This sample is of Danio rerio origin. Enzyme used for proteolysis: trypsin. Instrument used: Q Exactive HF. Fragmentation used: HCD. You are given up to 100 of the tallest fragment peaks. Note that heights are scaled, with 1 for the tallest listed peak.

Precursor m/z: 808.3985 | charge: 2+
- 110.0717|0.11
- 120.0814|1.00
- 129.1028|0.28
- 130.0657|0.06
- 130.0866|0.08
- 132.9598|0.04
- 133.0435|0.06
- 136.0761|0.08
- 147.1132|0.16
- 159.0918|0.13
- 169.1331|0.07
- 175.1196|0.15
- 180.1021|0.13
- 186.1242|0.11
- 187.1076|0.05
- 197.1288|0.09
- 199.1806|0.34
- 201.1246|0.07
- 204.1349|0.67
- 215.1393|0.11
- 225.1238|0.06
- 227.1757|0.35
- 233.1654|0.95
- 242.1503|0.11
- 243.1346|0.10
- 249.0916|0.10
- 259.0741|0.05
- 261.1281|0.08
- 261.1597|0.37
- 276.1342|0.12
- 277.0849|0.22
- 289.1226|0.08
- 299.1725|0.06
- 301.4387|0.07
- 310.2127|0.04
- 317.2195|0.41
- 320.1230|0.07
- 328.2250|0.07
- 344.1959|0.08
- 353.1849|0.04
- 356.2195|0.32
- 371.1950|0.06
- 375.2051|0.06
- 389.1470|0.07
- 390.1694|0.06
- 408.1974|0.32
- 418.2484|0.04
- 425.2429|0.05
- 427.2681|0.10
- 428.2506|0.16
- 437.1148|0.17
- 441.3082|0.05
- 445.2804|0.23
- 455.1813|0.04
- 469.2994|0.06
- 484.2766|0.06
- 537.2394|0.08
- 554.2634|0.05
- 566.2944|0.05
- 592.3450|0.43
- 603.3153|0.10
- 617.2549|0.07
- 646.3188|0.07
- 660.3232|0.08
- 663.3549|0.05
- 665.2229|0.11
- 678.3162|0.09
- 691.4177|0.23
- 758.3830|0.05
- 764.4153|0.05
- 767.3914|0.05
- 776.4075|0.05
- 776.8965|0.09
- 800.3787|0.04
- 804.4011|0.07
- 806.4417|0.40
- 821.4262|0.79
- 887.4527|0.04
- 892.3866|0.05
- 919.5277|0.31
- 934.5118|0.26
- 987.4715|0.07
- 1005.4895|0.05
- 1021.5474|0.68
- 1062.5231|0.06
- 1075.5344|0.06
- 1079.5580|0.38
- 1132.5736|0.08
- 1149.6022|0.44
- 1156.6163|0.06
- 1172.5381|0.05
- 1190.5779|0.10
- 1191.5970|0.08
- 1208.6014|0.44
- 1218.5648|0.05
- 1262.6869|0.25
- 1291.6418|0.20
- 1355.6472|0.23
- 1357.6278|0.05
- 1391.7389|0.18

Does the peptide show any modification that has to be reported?
Yes, specifically oxidation on M3 and carbamidomethylation on C5.

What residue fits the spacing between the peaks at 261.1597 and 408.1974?
They sit 147.0377 apart, and that matches methionine (M) with oxidation (residue mass 147.0354).

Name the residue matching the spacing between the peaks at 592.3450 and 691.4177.
Gap of 99.0727 observed, consistent with residue mass 99.0684 for valine (V).

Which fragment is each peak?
{"y1": 147.1132, "y2": 204.1349, "y3": 317.2195, "y4": 445.2804, "y5": 592.3450, "y6": 691.4177, "y7": 806.4417, "y8": 919.5277, "y9": 1079.5580, "y10": 1208.6014, "y11": 1355.6472, "y11(2+)": 678.3162, "b2": 261.1597, "b3": 408.1974, "b4": 537.2394, "y1-H2O": 129.1028, "y1-NH3": 130.0866, "y2-H2O": 186.1242, "y2-NH3": 187.1076, "y4-H2O": 427.2681, "y4-NH3": 428.2506, "y9-NH3": 1062.5231, "y10-H2O": 1190.5779, "y11-CH4SO": 1291.6418, "y11-CH4SO(2+)": 646.3188, "b3-CH4SO": 344.1959, "a2": 233.1654, "internal-QI": 242.1503, "internal-M(ox)E-CO": 249.0916, "internal-M(ox)E-H2O": 259.0741, "internal-IM(ox)": 261.1281, "internal-FQ": 276.1342, "internal-M(ox)E": 277.0849, "internal-QIG": 299.1725, "internal-VFQ": 375.2051, "internal-C(cam)LD": 389.1470, "internal-IM(ox)E": 390.1694, "internal-M(ox)EC(cam)": 437.1148, "imm(F)": 120.0814, "imm(C(cam))": 133.0435}

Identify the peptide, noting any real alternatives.
FIM(ox)EC(cam)LDVFQIGK
ID confidence: secure, 99%

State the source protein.
Collagen alpha-6(VI) chain isoform X1 (LOC100535278, A0AC58H351), residues 848 to 860.

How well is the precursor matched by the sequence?
The computed m/z is 808.3966; the error is therefore +2.4 ppm.

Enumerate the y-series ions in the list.
y1, y2, y3, y4, y5, y6, y7, y8, y9, y10 and y11.

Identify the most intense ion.
What appears at m/z 120.0814 is imm(F), namely the immonium ion of phenylalanine.